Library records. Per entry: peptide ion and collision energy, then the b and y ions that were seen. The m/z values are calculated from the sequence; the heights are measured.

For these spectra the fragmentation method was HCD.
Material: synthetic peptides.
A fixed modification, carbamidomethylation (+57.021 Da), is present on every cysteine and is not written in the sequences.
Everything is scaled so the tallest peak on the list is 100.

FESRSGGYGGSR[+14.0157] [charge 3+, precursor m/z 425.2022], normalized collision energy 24
"195.608","1" <y4^2>;
"276.167","1" <y2>;
"277.118","8" <b2>;
"333.188","3" <y3>;
"390.210","16" <y4>;
"455.728","2" <y9^2>;
"499.244","100" <y10^2>;
"553.273","1" <y5>;
"563.765","65" <y11^2>;
"721.326","6" <b7>;
"884.390","2" <b8>

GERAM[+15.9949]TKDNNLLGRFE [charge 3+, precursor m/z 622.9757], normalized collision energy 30
"148.060","29" <y1>;
"295.129","8" <y2>;
"343.172","5" <b3>;
"395.697","3" <b7^2>;
"414.210","3" <b4>;
"453.211","16" <b8^2>;
"508.251","66" <y4>;
"510.232","18" <b9^2>;
"561.245","8" <b5>;
"567.254","13" <b10^2>;
"603.317","5" <y10^2>;
"621.336","100" <y5>;
"623.796","13" <b11^2>;
"662.293","11" <b6>;
"680.338","3" <b12^2>;
"734.420","24" <y6>;
"790.388","3" <b7>;
"848.462","8" <y7>;
"962.505","8" <y8>;
"1077.532","5" <y9>

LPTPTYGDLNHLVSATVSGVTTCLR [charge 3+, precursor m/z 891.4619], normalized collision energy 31
"175.119","12" <y1>;
"211.144","39" <b2>;
"288.203","3" <y2>;
"312.192","32" <b3>;
"448.234","6" <y3>;
"549.281","9" <y4>;
"605.299","62" <b11^2>;
"650.329","31" <y5>;
"661.841","23" <b12^2>;
"711.375","14" <b13^2>;
"749.397","14" <y6>;
"800.927","3" <y15^2>;
"806.419","41" <y7>;
"840.933","5" <b16^2>;
"845.404","10" <b8>;
"893.451","84" <y8>;
"992.519","41" <y9>;
"1072.531","32" <b10>;
"1082.047","4" <y20^2>;
"1093.567","50" <y10>;
"1132.571","5" <y21^2>;
"1164.604","26" <y11>;
"1181.097","39" <y22^2>;
"1209.590","12" <b11>;
"1231.621","11" <y23^2>;
"1251.636","100" <y12>;
"1280.147","4" <y24^2>;
"1350.705","68" <y13>;
"1463.789","18" <y14>;
"1600.848","5" <y15>

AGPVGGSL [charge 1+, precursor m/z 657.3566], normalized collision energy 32
"219.134","4" <y2>;
"226.119","69" <b3>;
"325.187","39" <b4>;
"333.177","7" <y4>;
"382.208","35" <b5>;
"432.245","5" <y5>;
"439.230","29" <b6>;
"526.262","23" <b7>;
"529.298","100" <y6>;
"586.320","17" <y7>

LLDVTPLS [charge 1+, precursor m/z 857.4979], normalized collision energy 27
"219.134","4" <y2>;
"227.175","7" <b2>;
"316.187","100" <y3>;
"342.202","31" <b3>;
"417.234","41" <y4>;
"441.271","15" <b4>;
"542.318","39" <b5>;
"639.371","5" <b6>;
"752.455","4" <b7>